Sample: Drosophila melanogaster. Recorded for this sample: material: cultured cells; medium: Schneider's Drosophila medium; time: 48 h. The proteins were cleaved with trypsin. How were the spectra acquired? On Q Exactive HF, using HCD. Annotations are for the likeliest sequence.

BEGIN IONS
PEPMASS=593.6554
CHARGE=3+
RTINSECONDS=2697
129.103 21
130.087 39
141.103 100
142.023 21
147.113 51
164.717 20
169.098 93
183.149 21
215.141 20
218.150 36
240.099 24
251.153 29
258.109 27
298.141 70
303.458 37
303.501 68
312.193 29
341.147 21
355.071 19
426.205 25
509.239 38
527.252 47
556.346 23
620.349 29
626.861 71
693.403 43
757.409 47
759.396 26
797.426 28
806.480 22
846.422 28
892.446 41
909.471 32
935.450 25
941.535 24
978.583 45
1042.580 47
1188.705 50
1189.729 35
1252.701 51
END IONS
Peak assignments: y1 at 147.11, y2 at 218.15, y6 at 620.35, y7 at 757.41, y9 at 941.54, y10 at 1042.58, y12 at 1252.70, y12++ at 626.86, b2 at 169.10, b3 at 298.14, b4 at 426.21, b5 at 527.25, b9 at 909.47, y1-H2O at 129.10, y1-NH3 at 130.09, y6-CH4SO at 556.35, y10-CH4SO at 978.58, y15-NH3++ at 797.43, b5-H2O at 509.24, b9-NH3 at 892.45, a2 at 141.10, int(LT) at 215.14, int(EQ-H2O) at 240.10, int(LH) at 251.15, int(EQ) at 258.11, int(TPL) at 312.19
Rank 1: PAEQTPLTALHM[Oxidation]AALAK
Confidence: 0.99
Other possibilities: nothing close
Modified residues: oxidation on M12; Theoretical neutral mass: 1777.9397 Da; Precursor error: +2.6 ppm; Measured neutral mass: 1777.944 Da; Residues the ladder does not order: P1-A2, P6-L7, M12-L15